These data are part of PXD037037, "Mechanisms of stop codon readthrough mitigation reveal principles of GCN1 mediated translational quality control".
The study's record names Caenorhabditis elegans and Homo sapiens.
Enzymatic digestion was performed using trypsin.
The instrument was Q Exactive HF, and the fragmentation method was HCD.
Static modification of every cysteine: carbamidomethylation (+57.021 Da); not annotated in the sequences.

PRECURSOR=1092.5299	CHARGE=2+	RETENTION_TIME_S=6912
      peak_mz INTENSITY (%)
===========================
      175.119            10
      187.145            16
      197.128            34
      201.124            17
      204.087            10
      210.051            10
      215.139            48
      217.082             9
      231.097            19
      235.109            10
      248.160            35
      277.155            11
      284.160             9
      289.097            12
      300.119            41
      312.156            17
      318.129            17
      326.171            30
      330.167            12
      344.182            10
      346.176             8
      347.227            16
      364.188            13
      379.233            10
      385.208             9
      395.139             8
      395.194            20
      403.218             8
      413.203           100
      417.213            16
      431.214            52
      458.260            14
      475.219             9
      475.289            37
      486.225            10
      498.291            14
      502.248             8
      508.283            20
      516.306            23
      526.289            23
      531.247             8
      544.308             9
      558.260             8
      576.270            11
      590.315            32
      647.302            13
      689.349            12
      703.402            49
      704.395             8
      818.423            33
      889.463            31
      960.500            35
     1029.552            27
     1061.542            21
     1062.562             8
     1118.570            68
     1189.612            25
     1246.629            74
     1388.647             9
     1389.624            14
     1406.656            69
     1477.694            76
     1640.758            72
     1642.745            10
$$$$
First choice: LTESIYACGAGTAADLDQVTK, 99%
Modifications: only the fixed ones
Molecular formula: C92H150N24O35S
Calculated mass: 2183.0416 Da
Precursor mass error: +1.7 ppm
Cleavages seen: 18 of 20
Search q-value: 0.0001
From protein: Proteasome subunit beta (pbs-2, O62102)
Position in protein: 83-103
Taxon: Caenorhabditis elegans
Measured neutral mass: 2183.045 Da
Order taken from the database: L1-T2, T20-K21
Annotation: a2 187.145; b2-18 197.128; SI internal 201.124; b2 215.139; ES internal 217.082; TE internal 231.097; YA internal 235.109; y2 248.160; IY internal 277.155; ACG internal 289.097; TES-18 internal 300.119; ESI-18 internal 312.156; TES internal 318.129; b3-18 326.171; ESI internal 330.167; b3 344.182; SIY-18 internal 346.176; y3 347.227; SIY internal 364.188; YAC internal 395.139; a4 403.218; b4-18 413.203; b4 431.214; y4-17 458.260; y4 475.289; b5-18 526.289; y5 590.315; b6-18 689.349; y6 703.402; y7 818.423; y8 889.463; y9 960.500; y10 1061.542; y11 1118.570; y12 1189.612; y13 1246.629; y14-18 1388.647; y14-17 1389.624; y14 1406.656; y15 1477.694; y16 1640.758